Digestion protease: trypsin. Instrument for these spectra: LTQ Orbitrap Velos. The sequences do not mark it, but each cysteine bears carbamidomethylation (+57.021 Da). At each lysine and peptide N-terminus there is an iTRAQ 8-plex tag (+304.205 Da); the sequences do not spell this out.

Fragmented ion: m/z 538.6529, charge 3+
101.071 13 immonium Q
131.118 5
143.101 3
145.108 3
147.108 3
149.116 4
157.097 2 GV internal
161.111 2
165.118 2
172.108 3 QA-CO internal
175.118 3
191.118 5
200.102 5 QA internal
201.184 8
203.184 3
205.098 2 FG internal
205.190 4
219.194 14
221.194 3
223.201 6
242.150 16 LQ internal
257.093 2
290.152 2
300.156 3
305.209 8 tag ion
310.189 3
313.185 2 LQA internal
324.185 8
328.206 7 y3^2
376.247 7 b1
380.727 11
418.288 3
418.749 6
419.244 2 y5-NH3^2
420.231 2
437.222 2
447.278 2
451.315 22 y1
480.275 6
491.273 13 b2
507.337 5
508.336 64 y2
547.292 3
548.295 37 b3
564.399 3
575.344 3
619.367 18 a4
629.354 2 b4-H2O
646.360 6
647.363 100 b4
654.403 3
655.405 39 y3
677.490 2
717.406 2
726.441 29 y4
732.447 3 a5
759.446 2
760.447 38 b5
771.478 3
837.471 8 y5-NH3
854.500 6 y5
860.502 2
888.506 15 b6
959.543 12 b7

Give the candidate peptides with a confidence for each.
ADGVLQAFGK
Match confidence: 99%
Not ruled out: none found

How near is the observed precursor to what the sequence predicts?
That is an error of -1.8 ppm, since the calculated m/z is 538.6539.

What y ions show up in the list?
y1, y2, y3, y4 and y5.

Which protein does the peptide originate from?
MPN domain-containing protein (PTTT1_LOCUS38460, A0A8J9X525), residues 112 to 121.

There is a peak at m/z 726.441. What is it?
The ion y4 accounts for m/z 726.441: the last 4 residues (AFGK), charge 1+.